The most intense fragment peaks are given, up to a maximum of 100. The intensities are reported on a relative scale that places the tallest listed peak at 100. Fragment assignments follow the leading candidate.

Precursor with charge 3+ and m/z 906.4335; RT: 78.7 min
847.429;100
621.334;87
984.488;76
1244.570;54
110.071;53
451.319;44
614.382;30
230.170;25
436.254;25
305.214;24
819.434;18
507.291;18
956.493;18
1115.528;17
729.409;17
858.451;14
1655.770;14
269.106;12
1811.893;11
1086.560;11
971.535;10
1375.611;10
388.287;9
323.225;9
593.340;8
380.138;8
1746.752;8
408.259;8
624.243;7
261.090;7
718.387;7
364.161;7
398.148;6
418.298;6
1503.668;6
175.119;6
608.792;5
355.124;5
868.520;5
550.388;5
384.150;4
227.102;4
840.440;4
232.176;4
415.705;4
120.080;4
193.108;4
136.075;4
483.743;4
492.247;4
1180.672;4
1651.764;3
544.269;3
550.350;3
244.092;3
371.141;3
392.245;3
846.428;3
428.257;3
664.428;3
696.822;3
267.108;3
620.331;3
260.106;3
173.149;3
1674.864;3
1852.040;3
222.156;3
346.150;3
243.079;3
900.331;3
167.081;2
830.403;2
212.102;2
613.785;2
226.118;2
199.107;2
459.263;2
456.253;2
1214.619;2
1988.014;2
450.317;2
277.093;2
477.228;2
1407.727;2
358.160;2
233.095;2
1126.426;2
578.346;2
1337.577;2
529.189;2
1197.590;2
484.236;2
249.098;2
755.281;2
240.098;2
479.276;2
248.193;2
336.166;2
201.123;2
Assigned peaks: y1 451.319; y2 614.382; y3 729.409; y4 858.451; y5 971.535; y6 1086.560; y7 1214.619; b1 436.254; b2 507.291; b3 621.334; b4 718.387; b5 847.429; b6 984.488; b7 1115.528; b8 1244.570; b9 1375.611; b10 1503.668; b12 1746.752; y4-H2O 840.440; y7-NH3 1197.590; b5-NH3 830.403; b6-H2O++ 483.743; b6-NH3++ 484.236; b8-H2O++ 613.785; a1 408.259; a3 593.340; a5 819.434; a6 956.493; PE-CO internal 199.107; NP internal 212.102; PE internal 227.102; ME-CO internal 233.095; ME-H2O internal 243.079; QD internal 244.092; EH-H2O internal 249.098; MQ internal 260.106; ME internal 261.090; EH internal 267.108; HM internal 269.106; PEH-H2O internal 346.150; DLE internal 358.160; PEH internal 364.161; EHM-H2O internal 380.138; EHM internal 398.148; HMEM internal 529.189; PEHME internal 624.243; PEHMEM internal 755.281; immonium H 110.071; immonium Y 136.075; whole tag 305.214
Leading candidate: (+304.21)-MANPEHMEMQQDLEDYK(+304.21)
Chance of being right: 99%
Runners-up: nothing close
Formula: C103[13C]14H183N25[15N]4O38S3
Monoisotopic mass: 2716.2792 Da
Cleavages seen: 16 of 16
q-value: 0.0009
Organism: Mus musculus
Order not fixed by the main ion series: none

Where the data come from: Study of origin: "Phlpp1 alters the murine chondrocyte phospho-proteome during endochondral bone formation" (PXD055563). Species sampled: Mus musculus. The sample: material: chondrocytes; extract: total protein (unenriched); fraction: 05. Cleaved with trypsin. Acquired on Orbitrap Fusion Lumos.